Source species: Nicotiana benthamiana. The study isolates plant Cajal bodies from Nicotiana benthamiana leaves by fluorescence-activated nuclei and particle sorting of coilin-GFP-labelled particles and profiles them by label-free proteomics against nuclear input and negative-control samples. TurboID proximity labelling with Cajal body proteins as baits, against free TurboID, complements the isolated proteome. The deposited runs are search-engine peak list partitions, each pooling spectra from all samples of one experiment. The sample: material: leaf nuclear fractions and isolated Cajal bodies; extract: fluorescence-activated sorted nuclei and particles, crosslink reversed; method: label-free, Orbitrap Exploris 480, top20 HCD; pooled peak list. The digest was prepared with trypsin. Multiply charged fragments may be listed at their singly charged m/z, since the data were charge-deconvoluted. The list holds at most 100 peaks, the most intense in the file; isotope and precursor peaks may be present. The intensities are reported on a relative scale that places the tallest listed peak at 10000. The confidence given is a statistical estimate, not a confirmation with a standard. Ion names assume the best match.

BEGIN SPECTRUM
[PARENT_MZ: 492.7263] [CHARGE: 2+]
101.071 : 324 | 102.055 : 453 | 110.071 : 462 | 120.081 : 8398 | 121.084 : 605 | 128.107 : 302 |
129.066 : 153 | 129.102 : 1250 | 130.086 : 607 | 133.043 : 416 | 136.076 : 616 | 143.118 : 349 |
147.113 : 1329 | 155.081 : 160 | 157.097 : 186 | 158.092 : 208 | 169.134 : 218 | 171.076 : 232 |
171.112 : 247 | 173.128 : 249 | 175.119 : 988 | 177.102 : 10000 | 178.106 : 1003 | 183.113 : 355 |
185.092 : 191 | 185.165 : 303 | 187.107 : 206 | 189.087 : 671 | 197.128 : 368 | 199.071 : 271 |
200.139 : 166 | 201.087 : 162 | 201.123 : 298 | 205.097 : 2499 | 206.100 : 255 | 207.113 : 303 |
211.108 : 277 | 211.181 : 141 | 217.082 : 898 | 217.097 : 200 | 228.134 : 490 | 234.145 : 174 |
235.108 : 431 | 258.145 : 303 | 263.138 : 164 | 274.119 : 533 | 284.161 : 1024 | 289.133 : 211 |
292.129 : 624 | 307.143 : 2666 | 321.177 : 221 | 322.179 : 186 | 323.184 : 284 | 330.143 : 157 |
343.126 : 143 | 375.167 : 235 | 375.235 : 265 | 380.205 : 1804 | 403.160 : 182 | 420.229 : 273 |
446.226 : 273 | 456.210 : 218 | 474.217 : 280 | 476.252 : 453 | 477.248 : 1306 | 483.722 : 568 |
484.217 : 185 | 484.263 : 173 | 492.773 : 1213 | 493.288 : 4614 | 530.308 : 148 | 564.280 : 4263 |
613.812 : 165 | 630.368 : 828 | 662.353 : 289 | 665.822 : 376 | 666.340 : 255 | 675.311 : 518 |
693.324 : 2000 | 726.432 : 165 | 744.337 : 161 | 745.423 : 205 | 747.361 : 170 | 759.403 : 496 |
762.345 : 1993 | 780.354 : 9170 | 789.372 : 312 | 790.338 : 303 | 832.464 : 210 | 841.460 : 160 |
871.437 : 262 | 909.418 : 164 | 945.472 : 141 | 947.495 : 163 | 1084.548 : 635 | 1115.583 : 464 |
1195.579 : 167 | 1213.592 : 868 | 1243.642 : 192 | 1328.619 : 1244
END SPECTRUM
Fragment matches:
102.055 → E immonium
120.081 → F immonium
121.084 → F immonium+i
129.102 → y1-18
130.086 → y1-17
133.043 → C(cam) immonium
143.118 → int. GL-28
147.113 → y1
171.112 → int. GL
177.102 → a2
178.106 → a2+i
189.087 → int. SE-28
199.071 → int. SE-18
205.097 → b2
206.100 → b2+i
207.113 → int. FS-28
217.082 → int. SE
217.097 → int. FS-18
235.108 → int. FS
258.145 → int. SGL
274.119 → b3-18
289.133 → y2-18
292.129 → b3
307.143 → y2
403.160 → b4-18
420.229 → y3
477.248 → y4
483.722 → precursor-18^2
484.217 → precursor-17^2
564.280 → y5
675.311 → y6-18
693.324 → y6
762.345 → y7-18
780.354 → y7
909.418 → y8-18
What it could be:
1. GFSESGLC[Carbamidomethyl]K (confidence 99%)
Mods: carbamidomethylation on C8 | Intensity explained: 67% | Bond coverage: 7 of 8 | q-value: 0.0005 | Measured neutral mass: 983.438 Da | Order not fixed by the main ion series: G1-F2